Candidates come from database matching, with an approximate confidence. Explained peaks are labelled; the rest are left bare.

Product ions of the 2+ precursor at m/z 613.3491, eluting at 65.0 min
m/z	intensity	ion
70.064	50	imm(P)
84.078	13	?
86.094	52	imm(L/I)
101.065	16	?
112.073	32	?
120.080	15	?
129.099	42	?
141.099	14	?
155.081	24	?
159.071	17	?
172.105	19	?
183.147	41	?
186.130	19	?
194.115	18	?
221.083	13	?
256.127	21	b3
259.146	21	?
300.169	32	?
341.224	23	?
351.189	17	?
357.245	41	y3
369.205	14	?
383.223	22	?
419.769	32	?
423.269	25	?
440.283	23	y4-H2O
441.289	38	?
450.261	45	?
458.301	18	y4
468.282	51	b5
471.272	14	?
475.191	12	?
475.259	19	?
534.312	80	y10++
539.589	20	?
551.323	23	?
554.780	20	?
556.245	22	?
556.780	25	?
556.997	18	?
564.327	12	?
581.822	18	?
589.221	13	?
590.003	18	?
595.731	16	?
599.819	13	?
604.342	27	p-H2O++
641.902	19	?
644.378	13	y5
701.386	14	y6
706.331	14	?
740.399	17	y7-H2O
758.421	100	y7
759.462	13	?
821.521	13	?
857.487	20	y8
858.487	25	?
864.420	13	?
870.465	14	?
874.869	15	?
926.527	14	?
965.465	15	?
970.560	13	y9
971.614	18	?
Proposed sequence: TGPLVGGWTPIK
Confidence in the match: secure, 99%
Mods: none
Chemical formula: C58H92N14O15
Error: -2.5 ppm
Cleavages seen: 8 of 11
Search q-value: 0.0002
Observed mass: 1224.684 Da
Order taken from the database: T1-G2, P10-K12

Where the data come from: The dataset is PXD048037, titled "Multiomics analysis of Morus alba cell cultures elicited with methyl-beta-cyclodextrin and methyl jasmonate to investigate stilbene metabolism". Taxonomy: Morus alba. Conditions of this sample: material: suspension culture cells; extract: total protein, phenol extraction, tryptic digest; treatment: control (unelicited); time: 24 h. Proteins were digested with trypsin. Instrument used: 6550 iFunnel Q-TOF LC/MS. Fragmentation used: CID.